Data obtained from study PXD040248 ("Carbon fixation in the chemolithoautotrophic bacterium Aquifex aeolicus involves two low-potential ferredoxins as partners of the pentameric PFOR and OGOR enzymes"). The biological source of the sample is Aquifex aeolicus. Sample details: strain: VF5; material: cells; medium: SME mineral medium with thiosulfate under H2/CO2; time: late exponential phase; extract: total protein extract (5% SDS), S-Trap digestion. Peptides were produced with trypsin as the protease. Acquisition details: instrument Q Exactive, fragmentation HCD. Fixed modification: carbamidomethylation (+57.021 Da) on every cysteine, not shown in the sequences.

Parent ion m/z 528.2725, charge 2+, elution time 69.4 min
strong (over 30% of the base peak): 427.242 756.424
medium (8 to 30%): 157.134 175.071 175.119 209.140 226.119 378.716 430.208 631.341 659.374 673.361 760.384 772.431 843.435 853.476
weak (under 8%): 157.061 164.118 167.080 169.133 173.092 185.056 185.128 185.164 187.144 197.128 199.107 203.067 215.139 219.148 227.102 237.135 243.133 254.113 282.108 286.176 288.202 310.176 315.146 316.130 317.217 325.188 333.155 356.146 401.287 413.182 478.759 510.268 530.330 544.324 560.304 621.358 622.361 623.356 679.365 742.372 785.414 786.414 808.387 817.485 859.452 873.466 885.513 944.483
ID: DSPPEEIIR, probability 99%
Modifications: none
Formula: C45H74N12O17
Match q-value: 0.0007
Neutral mass: 1054.530 Da
Labelled peaks: 175.12 y(1), 288.20 y(2), 401.29 y(3), 530.33 y(4), 659.37 y(5), 756.42 y(6), 378.72 y(6) 2+, 853.48 y(7), 427.24 y(7) 2+, 203.07 b(2), 185.06 b(2)-H2O, 282.11 b(3)-H2O, 175.07 a(2), 199.11 int PE-CO, 215.14 int EI-CO, 227.10 int PE, 243.13 int EI, 356.15 int PEE, 679.37 int PPEEII